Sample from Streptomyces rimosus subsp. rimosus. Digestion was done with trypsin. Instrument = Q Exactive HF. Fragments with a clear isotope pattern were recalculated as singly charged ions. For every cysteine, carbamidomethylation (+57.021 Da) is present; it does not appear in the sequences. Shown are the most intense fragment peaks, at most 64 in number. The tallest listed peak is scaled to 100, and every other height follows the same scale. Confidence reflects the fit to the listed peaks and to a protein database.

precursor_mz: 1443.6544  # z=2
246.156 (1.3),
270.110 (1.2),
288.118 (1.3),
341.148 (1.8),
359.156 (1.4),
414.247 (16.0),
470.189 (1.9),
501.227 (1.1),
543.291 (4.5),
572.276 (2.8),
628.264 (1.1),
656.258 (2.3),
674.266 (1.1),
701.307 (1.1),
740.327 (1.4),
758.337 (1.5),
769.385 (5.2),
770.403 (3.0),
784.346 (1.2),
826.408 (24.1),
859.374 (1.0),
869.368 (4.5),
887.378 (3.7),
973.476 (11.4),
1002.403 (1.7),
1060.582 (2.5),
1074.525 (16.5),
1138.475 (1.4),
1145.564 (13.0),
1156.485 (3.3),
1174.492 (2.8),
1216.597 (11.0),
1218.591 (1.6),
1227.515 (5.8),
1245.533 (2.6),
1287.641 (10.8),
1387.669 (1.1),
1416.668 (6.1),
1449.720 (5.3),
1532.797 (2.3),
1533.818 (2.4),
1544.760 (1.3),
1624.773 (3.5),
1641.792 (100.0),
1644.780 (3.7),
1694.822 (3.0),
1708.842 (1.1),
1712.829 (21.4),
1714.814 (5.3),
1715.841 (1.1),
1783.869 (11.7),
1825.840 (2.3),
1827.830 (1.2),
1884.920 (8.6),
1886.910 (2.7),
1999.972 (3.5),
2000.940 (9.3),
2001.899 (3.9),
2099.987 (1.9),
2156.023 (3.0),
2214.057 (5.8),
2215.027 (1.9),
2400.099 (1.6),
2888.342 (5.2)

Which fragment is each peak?
246.16 y2; 414.25 y4; 543.29 y5; 769.39 y7; 826.41 y8; 973.48 y9; 1074.53 y10; 1145.56 y11; 1216.60 y12; 1287.64 y13; 1416.67 y14; 1641.79 y16; 1712.83 y17; 1783.87 y18; 1884.92 y19; 2156.02 y22; 288.12 b3; 359.16 b4; 674.27 b7; 887.38 b10; 1002.40 b11; 1174.49 b13; 1245.53 b14; 1624.77 y16-NH3; 1694.82 y17-H2O; 270.11 b3-H2O; 341.15 b4-H2O; 470.19 b5-H2O; 656.26 b7-H2O; 869.37 b10-H2O; 1156.49 b13-H2O; 1227.52 b14-H2O

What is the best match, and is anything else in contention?
1. GETAEGEGGVDTAAPQEAAATFGPEEPAAR: 99%

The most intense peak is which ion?
The ion at m/z 1641.792 is y16, corresponding to the last 16 residues (PQEAAATFGPEEPAAR), charge 1+.

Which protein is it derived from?
NADH-quinone oxidoreductase subunit I (nqo7, A0ABY3Z3C6), residues 182 to 211.

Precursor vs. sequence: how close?
Calculation gives m/z 1443.6548, hence an error of -0.3 ppm.